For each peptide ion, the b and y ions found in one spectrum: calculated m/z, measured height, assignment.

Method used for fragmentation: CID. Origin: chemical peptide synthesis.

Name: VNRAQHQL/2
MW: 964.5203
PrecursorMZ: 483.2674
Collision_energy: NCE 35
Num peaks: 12
260.160 50 y2
353.691 80 b6++
370.220 20 b3
376.712 10 y6++
397.219 100 y3
417.720 999 b7++
433.733 30 y7++
441.257 30 b4
569.315 140 b5
596.315 20 y5
706.374 300 b6
752.416 10 y6

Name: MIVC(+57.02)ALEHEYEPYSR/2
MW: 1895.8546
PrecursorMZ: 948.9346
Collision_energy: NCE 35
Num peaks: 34
344.200 30 b3
425.214 20 y3
472.211 20 y7++
477.730 10 b8++
504.231 60 b4
522.267 999 y4
540.741 30 y8++
542.252 30 b9++
575.268 100 b5
605.262 20 y9++
651.310 210 y5
661.804 20 y10++
688.352 90 b6
697.323 70 y11++
777.338 340 y12++
814.373 539 y6
817.395 150 b7
818.363 70 b13++
826.872 579 y13++
861.879 10 b14++
883.414 70 y14++
943.416 70 y7
954.454 50 b8
1080.474 959 y8
1083.496 400 b9
1209.517 579 y9
1246.559 240 b10
1322.601 340 y10
1375.602 869 b11
1393.638 200 y11
1553.669 160 y12
1635.718 40 b13
1652.737 70 y13
1722.750 50 b14

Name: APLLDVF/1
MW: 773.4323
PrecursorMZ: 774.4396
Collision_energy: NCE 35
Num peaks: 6
282.181 40 b3
395.265 70 b4
493.266 50 y4
510.292 320 b5
609.361 999 b6
703.403 20 y6

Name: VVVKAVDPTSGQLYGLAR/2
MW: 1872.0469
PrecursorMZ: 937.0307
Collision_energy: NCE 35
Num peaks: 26
298.213 10 b3
416.262 30 y4
426.307 40 b4
497.345 90 b5
498.790 20 b10++
579.325 20 y5
596.413 130 b6
639.328 10 y12++
647.872 10 b13++
692.409 20 y6
711.440 579 b7
788.428 110 y15++
814.456 10 b16++
837.962 150 y16++
877.489 30 y8
909.540 20 b9
964.521 40 y9
996.572 10 b10
1162.621 999 y11
1181.652 10 b12
1277.648 250 y12
1294.737 10 b13
1376.717 130 y13
1447.754 120 y14
1457.800 10 b14
1698.943 20 b17

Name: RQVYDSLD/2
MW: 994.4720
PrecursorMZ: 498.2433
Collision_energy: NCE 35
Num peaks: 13
247.129 83 y2
285.167 33 b2
334.161 67 y3
375.182 117 b6++
384.235 150 b3
431.725 999 b7++
449.188 183 y4
547.299 150 b4
612.251 150 y5
662.326 117 b5
711.320 50 y6
749.358 549 b6
862.442 466 b7

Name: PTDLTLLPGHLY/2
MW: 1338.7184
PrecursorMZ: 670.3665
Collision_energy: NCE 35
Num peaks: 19
295.165 10 y2
314.135 90 b3
427.219 70 b4
432.224 20 y3
489.246 30 y4
523.287 170 b10++
528.266 70 b5
571.316 70 y10++
579.830 310 b11++
586.298 999 y5
641.350 180 b6
699.382 300 y6
754.435 400 b7
812.466 100 y7
851.487 10 b8
913.514 110 y8
1026.598 30 y9
1045.568 40 b10
1141.625 40 y10

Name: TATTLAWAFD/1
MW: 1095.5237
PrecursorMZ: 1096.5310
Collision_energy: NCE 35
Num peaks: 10
488.271 53 b5
538.230 175 y4
559.309 158 b6
609.267 140 y5
722.351 88 y6
745.388 298 b7
816.425 999 b8
823.398 70 y7
924.446 88 y8
963.493 946 b9

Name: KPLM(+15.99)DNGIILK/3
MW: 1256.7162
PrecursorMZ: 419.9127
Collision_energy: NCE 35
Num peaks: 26
130.602 64 y2++
147.113 149 y1
187.144 53 y3++
226.155 117 b2
243.641 149 b4++
260.197 170 y2
272.197 21 y5++
301.154 74 b5++
329.218 42 y6++
339.239 74 b3
358.176 340 b6++
373.281 999 y3
386.687 159 b7++
443.229 96 b8++
460.250 53 y8++
486.365 181 y4
499.771 64 b9++
516.792 106 y9++
543.386 808 y5
556.313 308 b10++
565.318 53 y10++
601.301 64 b5
657.429 21 y6
715.344 11 b6
772.456 96 y7
885.450 11 b8

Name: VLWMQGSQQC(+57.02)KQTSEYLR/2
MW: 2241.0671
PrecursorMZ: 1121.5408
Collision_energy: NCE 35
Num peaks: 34
399.239 55 b3
451.266 222 y3
530.280 83 b4
580.309 139 y4
658.338 83 b5
667.341 222 y5
673.821 139 b11++
715.360 166 b6
737.850 55 b12++
768.389 527 y6
788.374 83 b13++
792.875 83 y13++
802.392 166 b7
831.890 28 b14++
856.905 55 y14++
896.447 361 y7
922.425 416 y15++
930.450 111 b8
1015.465 999 y16++
1024.542 416 y8
1034.485 55 b17++
1058.509 416 b9
1072.007 111 y17++
1184.573 416 y9
1218.539 55 b10
1312.631 278 y10
1346.634 55 b11
1440.690 139 y11
1527.722 250 y12
1575.741 55 b13
1584.744 416 y13
1662.773 55 b14
1712.802 111 y14
1843.843 83 y15

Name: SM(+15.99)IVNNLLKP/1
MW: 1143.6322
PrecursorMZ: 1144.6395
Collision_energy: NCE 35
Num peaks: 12
348.159 26 b3
447.227 39 b4
561.270 53 b5
584.377 53 y5
675.313 145 b6
698.420 66 y6
788.397 618 b7
797.488 53 y7
901.481 999 b8
910.572 39 y8
1029.576 683 b9
1057.607 26 y9

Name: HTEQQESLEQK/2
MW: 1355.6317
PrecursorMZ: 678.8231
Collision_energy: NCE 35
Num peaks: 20
239.114 91 b2
275.171 151 y2
368.156 30 b3
420.678 30 b7++
477.220 30 b8++
495.249 30 y8++
517.298 61 y4
559.770 30 y9++
604.330 212 y5
610.294 999 y10++
624.274 151 b5
753.316 91 b6
840.348 30 b7
861.431 91 y7
953.432 61 b8
989.490 91 y8
1082.475 182 b9
1118.532 212 y9
1210.533 61 b10
1219.580 91 y10

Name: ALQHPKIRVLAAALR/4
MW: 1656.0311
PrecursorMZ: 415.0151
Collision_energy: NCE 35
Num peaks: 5
185.128 49 b2
403.271 123 y11+++
491.830 999 y9++
529.339 333 y14+++
604.404 86 y11++

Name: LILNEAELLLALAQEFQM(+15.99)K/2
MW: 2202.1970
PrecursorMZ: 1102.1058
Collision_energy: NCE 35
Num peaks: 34
340.259 10 b3
422.207 80 y3
541.271 30 y9++
569.275 180 y4
583.345 30 b5
597.813 20 y10++
654.382 30 b6
698.318 260 y5
710.897 20 y12++
775.418 10 y13++
783.425 140 b7
826.376 450 y6
875.458 30 y15++
896.509 290 b8
897.413 999 y7
932.480 30 y16++
989.022 220 y17++
1009.593 390 b9
1010.498 809 y8
1045.564 30 y18++
1081.535 829 y9
1122.677 220 b10
1193.714 589 b11
1194.619 759 y10
1306.798 330 b12
1307.703 450 y11
1377.835 340 b13
1420.787 90 y12
1505.894 50 b14
1549.829 50 y13
1620.867 40 y14
1634.936 160 b15
1782.005 100 b16
1910.063 30 b17